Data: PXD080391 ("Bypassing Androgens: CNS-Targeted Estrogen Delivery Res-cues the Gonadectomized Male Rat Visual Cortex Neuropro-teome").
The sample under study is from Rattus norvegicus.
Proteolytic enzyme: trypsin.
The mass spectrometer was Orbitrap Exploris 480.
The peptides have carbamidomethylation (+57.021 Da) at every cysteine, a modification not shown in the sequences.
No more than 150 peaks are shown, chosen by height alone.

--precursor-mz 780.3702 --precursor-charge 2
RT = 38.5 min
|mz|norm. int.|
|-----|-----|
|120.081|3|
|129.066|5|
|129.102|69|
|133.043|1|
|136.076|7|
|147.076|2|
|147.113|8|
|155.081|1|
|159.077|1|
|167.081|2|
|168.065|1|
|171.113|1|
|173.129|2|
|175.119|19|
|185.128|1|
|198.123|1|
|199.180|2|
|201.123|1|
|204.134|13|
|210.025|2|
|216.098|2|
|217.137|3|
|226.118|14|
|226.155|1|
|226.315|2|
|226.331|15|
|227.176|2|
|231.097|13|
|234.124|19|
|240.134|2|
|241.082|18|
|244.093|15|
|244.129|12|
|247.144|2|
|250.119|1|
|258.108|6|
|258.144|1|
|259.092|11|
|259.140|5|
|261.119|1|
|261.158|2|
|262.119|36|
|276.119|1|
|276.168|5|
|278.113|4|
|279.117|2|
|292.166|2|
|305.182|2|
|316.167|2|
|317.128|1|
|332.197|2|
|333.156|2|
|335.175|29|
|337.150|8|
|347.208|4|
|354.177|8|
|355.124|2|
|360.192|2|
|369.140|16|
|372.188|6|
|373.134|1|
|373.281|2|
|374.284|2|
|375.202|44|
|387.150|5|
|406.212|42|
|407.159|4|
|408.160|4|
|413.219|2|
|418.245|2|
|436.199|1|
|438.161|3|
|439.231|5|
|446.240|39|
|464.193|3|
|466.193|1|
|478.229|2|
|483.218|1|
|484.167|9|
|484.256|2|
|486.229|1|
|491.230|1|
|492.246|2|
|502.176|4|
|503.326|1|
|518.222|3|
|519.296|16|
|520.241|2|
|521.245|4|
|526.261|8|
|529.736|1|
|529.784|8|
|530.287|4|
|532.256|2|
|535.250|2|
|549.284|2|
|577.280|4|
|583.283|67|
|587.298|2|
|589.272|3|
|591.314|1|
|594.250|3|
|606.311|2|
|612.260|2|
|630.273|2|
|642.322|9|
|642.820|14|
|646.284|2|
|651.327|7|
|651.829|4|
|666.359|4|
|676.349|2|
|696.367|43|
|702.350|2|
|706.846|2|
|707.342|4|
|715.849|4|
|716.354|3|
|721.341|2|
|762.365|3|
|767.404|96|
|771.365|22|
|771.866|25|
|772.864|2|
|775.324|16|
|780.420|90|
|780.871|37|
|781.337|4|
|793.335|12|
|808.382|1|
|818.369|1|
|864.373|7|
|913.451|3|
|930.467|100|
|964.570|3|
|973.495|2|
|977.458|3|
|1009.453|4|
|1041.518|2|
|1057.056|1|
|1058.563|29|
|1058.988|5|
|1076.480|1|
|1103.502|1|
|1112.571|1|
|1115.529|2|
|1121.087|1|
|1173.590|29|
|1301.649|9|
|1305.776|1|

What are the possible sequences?
1. EEQDKYAIGSYTR 99%

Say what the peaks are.
Imm-Y: 136.076
internal IG: 171.113
y1: 175.119
internal AI: 185.128
internal QD-CO: 216.098
a2: 231.097
internal IGS-H2O: 240.134
b2-H2O: 241.082
internal QD: 244.093
internal DK: 244.129
internal EQ: 258.108
internal IGS: 258.144
b2: 259.092
y2-NH3: 259.140
y2: 276.168
internal KY: 292.166
internal EQD-H2O: 355.124
b3-H2O: 369.140
internal QDK: 372.188
internal EQD: 373.134
y7-H2O²⁺: 375.202
b3: 387.150
y3: 439.231
internal DKYA: 478.229
b4-H2O: 484.167
b4: 502.176
y4: 526.261
y9²⁺: 529.784
y9²⁺ M+1: 530.287
internal QDKY: 535.250
y5: 583.283
y10²⁺: 587.298
b5-H2O: 612.260
b5: 630.273
y11-H2O²⁺: 642.322
y11-NH3²⁺: 642.820
y11²⁺: 651.327
y11²⁺ M+1: 651.829
y6: 696.367
y12-H2O²⁺: 706.846
y12-NH3²⁺: 707.342
y12²⁺: 715.849
y12²⁺ M+1: 716.354
y7: 767.404
parent-H2O²⁺: 771.365
parent-H2O²⁺ M+1: 771.866
b6-H2O: 775.324
b6: 793.335
b7: 864.373
y8: 930.467
b8: 977.458
y9: 1058.563
b10-H2O: 1103.502
y10: 1173.590
y11: 1301.649

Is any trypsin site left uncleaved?
1, C-terminal to K5.

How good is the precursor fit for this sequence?
The calculated value is m/z 780.3705, and the resulting error is -0.3 ppm.